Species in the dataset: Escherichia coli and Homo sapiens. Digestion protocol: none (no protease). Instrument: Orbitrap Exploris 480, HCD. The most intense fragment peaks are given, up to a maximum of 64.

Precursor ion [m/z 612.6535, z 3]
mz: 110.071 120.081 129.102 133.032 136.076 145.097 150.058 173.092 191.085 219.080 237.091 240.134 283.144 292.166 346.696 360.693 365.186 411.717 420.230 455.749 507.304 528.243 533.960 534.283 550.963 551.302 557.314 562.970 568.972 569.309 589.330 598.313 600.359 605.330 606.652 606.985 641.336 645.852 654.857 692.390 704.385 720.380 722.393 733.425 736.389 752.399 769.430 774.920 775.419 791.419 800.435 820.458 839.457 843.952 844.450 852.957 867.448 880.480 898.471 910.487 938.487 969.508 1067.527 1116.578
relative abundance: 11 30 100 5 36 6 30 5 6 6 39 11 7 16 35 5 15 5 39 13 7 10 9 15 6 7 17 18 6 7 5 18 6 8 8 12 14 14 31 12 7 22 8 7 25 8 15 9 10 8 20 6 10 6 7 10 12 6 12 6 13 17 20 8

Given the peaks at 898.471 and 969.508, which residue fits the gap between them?
That is a gap of 71.037, so it matches alanine (A) (residue mass 71.037).

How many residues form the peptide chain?
15 residues long.

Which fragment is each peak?
* 150.058 = y1 +M
* 237.091 = y2 +S
* 365.186 = y3 +K
* 641.336 = y5 +LY
* 769.430 = y6 +K
* 898.471 = y7 +E
* 969.508 = y8 +A
* 1116.578 = y9 +F
* 557.314 = b5
* 720.380 = b6 +Y
* 360.693 = b6 2+
* 867.448 = b7 +F
* 938.487 = b8 +A
* 1067.527 = b9 +E
* 598.313 = b10 2+ +K
* 654.857 = b11 2+ +L
* 736.389 = b12 2+ +Y
* 800.435 = b13 2+ +K
* 843.952 = b14 2+ +S
* 219.080 = y2-H2O
* 752.399 = y6-NH3
* 645.852 = b11-H2O 2+
* 839.457 = a7
* 910.487 = a8
* 606.652 = p-H2O 3+
* 606.985 = p-NH3 3+
* 292.166 = internal-YK
* 120.081 = Imm-F
* 136.076 = Imm-Y
* 844.450 = b14 2+ isotope

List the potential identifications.
RNKSAYFAEKLYKSM
Confidence: confident

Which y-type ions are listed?
y1, y2, y3, y5, y6, y7, y8 and y9.

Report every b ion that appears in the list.
b5, b6, b7, b8, b9, b10, b11, b12, b13 and b14.

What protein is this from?
Annexin A4 (ANXA4, P09525, Homo sapiens), residues 244 to 258.